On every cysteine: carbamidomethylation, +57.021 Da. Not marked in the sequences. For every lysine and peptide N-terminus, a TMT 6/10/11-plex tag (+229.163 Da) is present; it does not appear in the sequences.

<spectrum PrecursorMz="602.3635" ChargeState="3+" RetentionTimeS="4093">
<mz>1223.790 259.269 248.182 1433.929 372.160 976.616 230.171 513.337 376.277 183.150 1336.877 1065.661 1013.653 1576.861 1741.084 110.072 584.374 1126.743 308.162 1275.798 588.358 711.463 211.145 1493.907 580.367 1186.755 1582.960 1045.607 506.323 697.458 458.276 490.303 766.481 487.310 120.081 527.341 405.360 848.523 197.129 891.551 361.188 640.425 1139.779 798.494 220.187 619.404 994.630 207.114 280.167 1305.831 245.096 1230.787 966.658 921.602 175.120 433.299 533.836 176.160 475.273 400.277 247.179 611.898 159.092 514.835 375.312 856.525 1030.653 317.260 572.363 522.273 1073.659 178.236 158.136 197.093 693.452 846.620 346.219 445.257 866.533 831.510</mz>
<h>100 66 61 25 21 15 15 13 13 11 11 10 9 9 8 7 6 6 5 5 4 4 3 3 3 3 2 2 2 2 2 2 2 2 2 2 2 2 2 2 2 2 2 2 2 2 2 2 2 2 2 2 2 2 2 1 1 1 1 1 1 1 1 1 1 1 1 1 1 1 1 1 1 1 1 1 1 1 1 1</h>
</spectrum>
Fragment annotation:
376.277  y1
513.337  y2
584.374  y3
697.458  y4
766.481  y5
976.616  y7
1186.755  y9
110.072  H immonium
230.171  tag ion
Suggested sequence: ELM[Oxidation]PLPIS[Dehydrated]LAHK
P(correct): 35%
Other possibilities: none of these 65%

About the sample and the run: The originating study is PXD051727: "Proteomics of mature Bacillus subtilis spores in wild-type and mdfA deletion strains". The origin of the sample is Bacillus subtilis PY79. The sample: strain: PY79; material: mature spores; extract: high pH reversed-phase peptide fraction; fraction: 8. Enzyme used for proteolysis: trypsin. Instrument: Orbitrap Fusion.